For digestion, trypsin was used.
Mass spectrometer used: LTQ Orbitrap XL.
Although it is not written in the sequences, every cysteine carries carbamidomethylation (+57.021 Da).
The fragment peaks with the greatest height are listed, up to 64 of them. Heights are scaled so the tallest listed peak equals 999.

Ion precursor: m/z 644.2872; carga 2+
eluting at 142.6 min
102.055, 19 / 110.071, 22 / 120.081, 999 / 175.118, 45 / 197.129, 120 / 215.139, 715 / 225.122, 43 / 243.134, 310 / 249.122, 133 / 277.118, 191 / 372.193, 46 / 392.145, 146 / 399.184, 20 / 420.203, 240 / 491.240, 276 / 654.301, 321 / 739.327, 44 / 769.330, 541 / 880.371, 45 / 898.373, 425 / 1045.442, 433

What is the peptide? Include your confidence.
* ELFEDYAGGMR (almost certain, 99%)

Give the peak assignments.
{"175.118": "y1", "420.203": "y4", "491.240": "y5", "654.301": "y6", "769.330": "y7", "898.373": "y8", "1045.442": "y9", "243.134": "b2", "225.122": "b2-H2O", "372.193": "b3-H2O", "102.055": "a1", "215.139": "a2", "249.122": "internal FE-CO", "277.118": "internal FE", "392.145": "internal FED", "120.081": "imm(F)"}

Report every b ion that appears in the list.
b2.